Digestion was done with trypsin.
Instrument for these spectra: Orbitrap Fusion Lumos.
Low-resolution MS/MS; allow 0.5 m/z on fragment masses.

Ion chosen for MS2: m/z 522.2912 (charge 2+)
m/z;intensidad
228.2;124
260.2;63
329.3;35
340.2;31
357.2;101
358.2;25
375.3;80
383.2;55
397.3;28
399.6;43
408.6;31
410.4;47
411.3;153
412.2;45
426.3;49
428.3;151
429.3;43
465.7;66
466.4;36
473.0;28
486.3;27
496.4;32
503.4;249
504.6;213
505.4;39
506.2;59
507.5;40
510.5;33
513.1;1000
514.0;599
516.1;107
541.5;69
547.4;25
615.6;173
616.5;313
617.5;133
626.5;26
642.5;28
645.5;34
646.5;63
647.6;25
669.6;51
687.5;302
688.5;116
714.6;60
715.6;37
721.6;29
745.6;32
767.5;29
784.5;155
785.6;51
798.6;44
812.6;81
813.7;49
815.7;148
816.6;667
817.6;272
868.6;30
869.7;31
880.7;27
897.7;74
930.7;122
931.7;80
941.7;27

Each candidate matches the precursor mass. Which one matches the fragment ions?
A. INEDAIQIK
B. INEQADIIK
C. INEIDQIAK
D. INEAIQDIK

D, i.e. INEAIQDIK.

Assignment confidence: almost certain
Peak labels: 513.1 [prec-H2O++], 816.6 [y7], 616.5 [y5], 687.5 [y6], 817.6 [y7 M+1], 503.4 [y4], 784.5 [b7], 411.3 [b4-NH3], 428.3 [b4], 617.5 [y5 M+1], 228.2 [b2], 930.7 [y8], 688.5 [y6 M+1], 357.2 [b3], 931.7 [y8 M+1], 375.3 [y3], 897.7 [b8], 541.5 [b5], 260.2 [y2], 785.6 [b7 M+1], 410.4 [b4-H2O], 412.2 [b4-NH3 M+1], 798.6 [y7-H2O], 429.3 [b4 M+1], 329.3 [a3], 340.2 [b3-NH3], 767.5 [b7-NH3], 880.7 [b8-NH3], 358.2 [b3 M+1]